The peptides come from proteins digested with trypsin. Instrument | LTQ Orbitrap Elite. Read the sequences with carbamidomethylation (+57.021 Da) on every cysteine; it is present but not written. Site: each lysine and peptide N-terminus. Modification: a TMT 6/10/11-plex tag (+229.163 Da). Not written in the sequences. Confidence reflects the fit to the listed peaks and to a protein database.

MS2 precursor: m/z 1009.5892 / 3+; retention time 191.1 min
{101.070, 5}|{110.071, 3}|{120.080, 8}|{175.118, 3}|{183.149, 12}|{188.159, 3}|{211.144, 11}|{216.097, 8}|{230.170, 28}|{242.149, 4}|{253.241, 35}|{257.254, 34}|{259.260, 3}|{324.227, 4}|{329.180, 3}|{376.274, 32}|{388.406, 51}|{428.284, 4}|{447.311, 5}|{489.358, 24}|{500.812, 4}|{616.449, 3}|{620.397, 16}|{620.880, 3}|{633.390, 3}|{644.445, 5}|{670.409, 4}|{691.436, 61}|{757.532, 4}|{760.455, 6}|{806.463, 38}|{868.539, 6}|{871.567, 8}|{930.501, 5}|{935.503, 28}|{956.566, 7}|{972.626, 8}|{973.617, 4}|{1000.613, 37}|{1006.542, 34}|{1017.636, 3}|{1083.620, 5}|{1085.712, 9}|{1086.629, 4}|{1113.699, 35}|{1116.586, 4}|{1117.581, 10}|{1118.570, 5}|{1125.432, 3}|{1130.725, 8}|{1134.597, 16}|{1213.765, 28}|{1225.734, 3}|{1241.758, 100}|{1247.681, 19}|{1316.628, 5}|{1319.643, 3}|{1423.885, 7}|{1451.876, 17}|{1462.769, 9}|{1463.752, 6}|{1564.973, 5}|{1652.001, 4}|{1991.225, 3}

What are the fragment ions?
imm Q = 101.070; int(PL-CO) = 183.149; int(PL) = 211.144; int(SQ) = 216.097; whole tag = 230.170; int(LQ) = 242.149; int(PLI) = 324.227; int(ISQ) = 329.180; y1 = 376.274; y2 = 489.358; b5^2+ = 500.812; a2 = 616.449; y3 = 620.397; b2 = 644.445; y4 = 691.436; b3 = 757.532; y5 = 806.463; b4 = 871.567; y6 = 935.503; a5 = 972.626; b5 = 1000.613; y7 = 1006.542; b6 = 1113.699; y8-H2O = 1116.586; y8-NH3 = 1117.581; y8 = 1134.597; a7 = 1213.765; b7 = 1241.758; y9 = 1247.681; y11 = 1462.769; b10 = 1564.973; b11 = 1652.001

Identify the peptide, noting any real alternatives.
GKLNELQPLISQLQAEN(deam)AMLK (0.99)

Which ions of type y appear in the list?
y1, y2, y3, y4, y5, y6, y7, y8, y9 and y11.